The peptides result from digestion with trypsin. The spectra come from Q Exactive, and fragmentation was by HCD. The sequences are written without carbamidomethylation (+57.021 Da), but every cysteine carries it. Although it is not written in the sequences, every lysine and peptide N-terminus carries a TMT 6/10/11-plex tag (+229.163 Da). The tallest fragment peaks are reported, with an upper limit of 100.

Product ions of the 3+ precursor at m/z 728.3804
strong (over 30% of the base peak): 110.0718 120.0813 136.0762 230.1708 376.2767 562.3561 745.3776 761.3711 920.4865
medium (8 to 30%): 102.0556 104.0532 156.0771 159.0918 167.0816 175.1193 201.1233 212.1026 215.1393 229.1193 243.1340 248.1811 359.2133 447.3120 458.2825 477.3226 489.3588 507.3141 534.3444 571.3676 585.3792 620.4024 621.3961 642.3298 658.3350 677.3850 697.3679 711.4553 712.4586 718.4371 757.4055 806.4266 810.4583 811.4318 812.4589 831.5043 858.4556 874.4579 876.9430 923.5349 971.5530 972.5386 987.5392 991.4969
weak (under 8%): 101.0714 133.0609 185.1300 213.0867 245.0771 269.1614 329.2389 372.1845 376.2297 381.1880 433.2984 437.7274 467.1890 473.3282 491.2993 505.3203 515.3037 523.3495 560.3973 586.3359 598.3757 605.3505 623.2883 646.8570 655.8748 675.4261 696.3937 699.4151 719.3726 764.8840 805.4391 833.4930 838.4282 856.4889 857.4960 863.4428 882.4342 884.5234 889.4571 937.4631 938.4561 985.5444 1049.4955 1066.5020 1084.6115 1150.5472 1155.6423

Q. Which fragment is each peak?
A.
120.0813	F immonium
230.1708	cleaved tag
920.4865	b6
102.0556	E immonium
806.4266	y7
571.3676	b3
175.1193	y1
159.0918	W immonium
718.4371	b4
458.2825	b2
359.2133	b1
1150.5472	y10
1049.4955	y9
863.4428	y15^2
719.3726	y6

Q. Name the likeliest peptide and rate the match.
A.
1. EVIFSDITENSATVSWR | very strong

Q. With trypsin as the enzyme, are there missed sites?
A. No missed cleavages.

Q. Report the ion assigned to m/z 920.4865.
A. The signal at m/z 920.4865 corresponds to b6, namely the first 6 residues (EVIFSD), charge 1+.

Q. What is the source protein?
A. Tenascin (TNC, P24821), residues 1715 to 1731.

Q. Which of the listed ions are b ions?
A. b1, b2, b3, b4 and b6.